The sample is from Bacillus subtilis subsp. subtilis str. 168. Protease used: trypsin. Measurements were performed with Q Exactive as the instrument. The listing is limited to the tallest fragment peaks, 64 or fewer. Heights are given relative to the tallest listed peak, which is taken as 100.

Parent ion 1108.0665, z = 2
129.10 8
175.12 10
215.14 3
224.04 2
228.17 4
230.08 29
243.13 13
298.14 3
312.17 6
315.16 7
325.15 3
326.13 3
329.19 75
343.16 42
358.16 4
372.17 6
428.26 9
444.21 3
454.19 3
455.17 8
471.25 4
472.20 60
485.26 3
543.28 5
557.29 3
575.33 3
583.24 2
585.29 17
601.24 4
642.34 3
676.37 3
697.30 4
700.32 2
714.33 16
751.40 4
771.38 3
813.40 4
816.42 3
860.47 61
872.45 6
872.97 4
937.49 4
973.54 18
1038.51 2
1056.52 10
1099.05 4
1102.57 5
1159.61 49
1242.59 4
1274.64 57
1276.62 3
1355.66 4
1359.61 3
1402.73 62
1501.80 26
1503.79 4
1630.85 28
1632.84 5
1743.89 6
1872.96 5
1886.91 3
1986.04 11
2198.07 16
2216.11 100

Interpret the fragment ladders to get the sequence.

At charge 2+, a precursor m/z of 1108.0665 gives a neutral mass of 2214.118 Da.

In the y series, reading runs from the C-terminus and begins at water plus a proton (19.018):
y1 175.12: +156.10 = R
y3 329.19: +154.07 = a mass that would fit G + P
y4 428.26: +99.07 = V
y5 575.33: +147.07 = F
y6 676.37: +101.04 = T
y8 860.47: +184.10 = a mass that would fit P + S
y9 973.54: +113.07 = L/I
y10 1102.57: +129.03 = E
y11 1159.61: +57.04 = G
y12 1274.64: +115.03 = D
y13 1402.73: +128.09 = K
y14 1501.80: +99.07 = V
y15 1630.85: +129.05 = E
y17 1872.96: +242.11 = a mass that would fit E + L/I, or N + Q
y18 1986.04: +113.08 = L/I
Spacing between the final y ion and MH+: 229.09 = a mass that would fit D + N

The b-ion series, read from the N-terminus, with a start of 1.007 (one proton):
b2 230.08: +229.07 = a mass that would fit D + N
b3 343.16: +113.08 = L/I
b4 472.20: +129.04 = E
b5 585.29: +113.09 = L/I
b6 714.33: +129.04 = E
b7 813.40: +99.07 = V
b9 1056.52: +243.12 = a mass that would fit D + K, or G + W, or R + S
b 1242.59: +186.07 = a mass that would fit W, or A + D, or E + G
b 1355.66: +113.07 = L/I

Result: [gap 229.07]LELEVKDGEL[gap 184.10]TFV[gap 154.07]R, incomplete where a mass is shown. L stands for leucine or isoleucine, which have the same mass.

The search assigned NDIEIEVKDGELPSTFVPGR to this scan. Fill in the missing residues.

The gap of 229.07 is ND, calculated 229.070.
The gap of 184.10 is PS, calculated 184.085.
The gap of 154.07 is PG, calculated 154.074.
Calculated mass 2214.117 Da; observed 2214.118 Da.

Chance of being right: 99%
Matched peaks:
y1	175.12
internal IE-28	215.14
internal VK	228.17
b2	230.08
internal IE	243.13
y3-17	312.17
a3	315.16
b3-18	325.15
b3-17	326.13
y3	329.19
b3	343.16
internal DIE	358.16
internal EIE	372.17
y4	428.26
a4	444.21
b4-18	454.19
b4-17	455.17
internal DIEI	471.25
b4	472.20
internal IEIE	485.26
y10-17(2+)	543.28
a5	557.29
y5	575.33
b5	585.29
y6	676.37
b6-17	697.30
b6	714.33
y14(2+)	751.40
b7	813.40
y8	860.47
y16(2+)	872.45
y9	973.54
b9-18	1038.51
b9	1056.52
prec-18(2+)	1099.05
y10	1102.57
y11	1159.61
b11	1242.59
y12	1274.64
b12	1355.66
y13	1402.73
y14	1501.80
y15	1630.85
y17	1872.96
b17	1886.91
y18	1986.04